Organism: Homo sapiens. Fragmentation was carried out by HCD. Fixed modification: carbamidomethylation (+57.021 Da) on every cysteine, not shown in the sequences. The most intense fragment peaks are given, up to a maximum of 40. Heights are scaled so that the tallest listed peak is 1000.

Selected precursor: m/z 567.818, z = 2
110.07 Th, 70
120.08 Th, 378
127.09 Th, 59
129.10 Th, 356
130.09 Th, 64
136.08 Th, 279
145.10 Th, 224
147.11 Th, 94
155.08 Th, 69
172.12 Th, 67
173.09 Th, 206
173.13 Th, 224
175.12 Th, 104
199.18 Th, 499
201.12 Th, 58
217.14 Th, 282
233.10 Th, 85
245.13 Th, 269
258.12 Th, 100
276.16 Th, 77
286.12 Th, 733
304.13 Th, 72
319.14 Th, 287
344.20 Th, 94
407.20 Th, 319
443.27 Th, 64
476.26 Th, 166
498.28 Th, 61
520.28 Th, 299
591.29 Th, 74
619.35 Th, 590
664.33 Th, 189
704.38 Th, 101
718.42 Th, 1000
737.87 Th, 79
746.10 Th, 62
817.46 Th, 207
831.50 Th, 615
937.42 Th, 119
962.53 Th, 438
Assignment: ATMLVVLMEK
Posterior probability: 99%
PTMs: none; Intensity explained: 66%; Backbone bonds with an ion: 8 of 9; Neutral mass: 1133.621 Da
Fragment ions: 129.10: y1-H2O, 130.09: y1-NH3, 145.10: a2, 147.11: y1, 155.08: b2-H2O, 173.09: b2, 217.14: int ML-CO, 233.10: int TM, 245.13: int ML, 276.16: y2, 286.12: b3-H2O, 304.13: b3, 344.20: int MLV, 407.20: y3, 443.27: int MLVV, 498.28: b5-H2O, 520.28: y4, 619.35: y5, 718.42: y6, 831.50: y7, 962.53: y8